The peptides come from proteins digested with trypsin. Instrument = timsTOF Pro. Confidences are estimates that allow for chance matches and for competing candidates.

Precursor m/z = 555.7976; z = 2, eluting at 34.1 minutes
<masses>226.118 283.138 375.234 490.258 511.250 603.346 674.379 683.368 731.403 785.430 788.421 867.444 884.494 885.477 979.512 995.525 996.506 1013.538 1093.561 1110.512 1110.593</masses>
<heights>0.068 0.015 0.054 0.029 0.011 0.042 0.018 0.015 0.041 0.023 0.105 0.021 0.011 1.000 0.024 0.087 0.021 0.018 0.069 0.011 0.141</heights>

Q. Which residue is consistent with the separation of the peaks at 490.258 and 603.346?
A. The difference is 113.088, which corresponds to leucine or isoleucine (L/I), residue mass 113.084.

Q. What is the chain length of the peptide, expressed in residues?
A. 11 residues.

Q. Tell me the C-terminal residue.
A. Arginine (R).

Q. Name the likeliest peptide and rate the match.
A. PQPGGALDSLR - 0.99

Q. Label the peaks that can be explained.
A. 226.118 = b(2) | 283.138 = QPG internal | 375.234 = y(3) | 490.258 = y(4) | 511.250 = PGGALD internal | 603.346 = y(5) | 674.379 = y(6) | 731.403 = y(7) | 788.421 = y(8) | 885.477 = y(9) | 995.525 = y(10)-18 | 996.506 = y(10)-17 | 1013.538 = y(10) | 1110.593 = p

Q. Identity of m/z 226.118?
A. The annotation at m/z 226.118 is b(2), which stands for the first 2 residues (PQ), charge 1+.

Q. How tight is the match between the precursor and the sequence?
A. Compared with the calculated m/z (555.7987), the error amounts to -2.0 ppm.